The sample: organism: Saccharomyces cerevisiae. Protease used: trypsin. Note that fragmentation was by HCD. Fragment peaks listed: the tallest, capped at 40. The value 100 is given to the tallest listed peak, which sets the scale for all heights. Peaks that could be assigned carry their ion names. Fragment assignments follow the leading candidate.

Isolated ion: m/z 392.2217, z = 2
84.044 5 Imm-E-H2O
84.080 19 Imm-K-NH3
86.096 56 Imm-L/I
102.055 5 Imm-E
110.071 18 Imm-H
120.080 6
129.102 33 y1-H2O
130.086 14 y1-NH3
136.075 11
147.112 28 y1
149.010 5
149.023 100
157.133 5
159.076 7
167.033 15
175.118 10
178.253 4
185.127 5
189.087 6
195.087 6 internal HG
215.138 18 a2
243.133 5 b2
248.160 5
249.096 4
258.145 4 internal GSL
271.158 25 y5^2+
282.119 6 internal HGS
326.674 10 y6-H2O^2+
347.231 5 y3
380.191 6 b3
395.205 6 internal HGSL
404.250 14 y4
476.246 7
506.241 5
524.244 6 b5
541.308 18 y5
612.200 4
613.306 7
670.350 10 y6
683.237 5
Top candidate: LEHGSLK, probability 99%
Molecular formula: C34H58N10O11
Theoretical neutral mass: 782.4287 Da
Precursor mass error: +0.2 ppm
Explained intensity: 60%
Backbone bonds with an ion: 6 of 6
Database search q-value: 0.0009